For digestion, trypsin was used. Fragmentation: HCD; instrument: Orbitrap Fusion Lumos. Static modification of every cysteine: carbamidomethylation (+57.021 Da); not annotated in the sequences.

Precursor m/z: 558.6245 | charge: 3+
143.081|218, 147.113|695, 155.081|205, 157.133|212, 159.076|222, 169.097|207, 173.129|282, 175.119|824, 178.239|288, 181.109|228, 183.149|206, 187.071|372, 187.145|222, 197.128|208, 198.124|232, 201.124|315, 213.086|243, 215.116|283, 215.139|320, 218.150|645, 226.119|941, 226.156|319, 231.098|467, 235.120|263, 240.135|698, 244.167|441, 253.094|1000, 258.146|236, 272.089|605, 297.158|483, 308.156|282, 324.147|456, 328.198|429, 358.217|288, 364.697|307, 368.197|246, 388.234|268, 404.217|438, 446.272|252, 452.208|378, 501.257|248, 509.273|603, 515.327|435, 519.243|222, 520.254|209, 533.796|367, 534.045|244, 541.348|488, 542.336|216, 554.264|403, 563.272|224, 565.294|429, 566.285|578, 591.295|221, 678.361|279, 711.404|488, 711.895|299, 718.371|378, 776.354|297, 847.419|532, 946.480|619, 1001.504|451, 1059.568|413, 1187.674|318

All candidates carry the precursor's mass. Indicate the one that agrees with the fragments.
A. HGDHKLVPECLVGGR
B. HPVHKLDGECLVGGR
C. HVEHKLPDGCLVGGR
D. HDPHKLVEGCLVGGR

Candidate D: HDPHKLVEGCLVGGR.

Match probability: 99%
Ions assigned: y1 at 175.119, y4 at 388.234, y7 at 718.371, y8 at 847.419, y9 at 946.480, y10 at 1059.568, y11 at 1187.674, y13++ at 711.404, b2 at 253.094, b5++ at 308.156, b6++ at 364.697, y2-NH3 at 215.116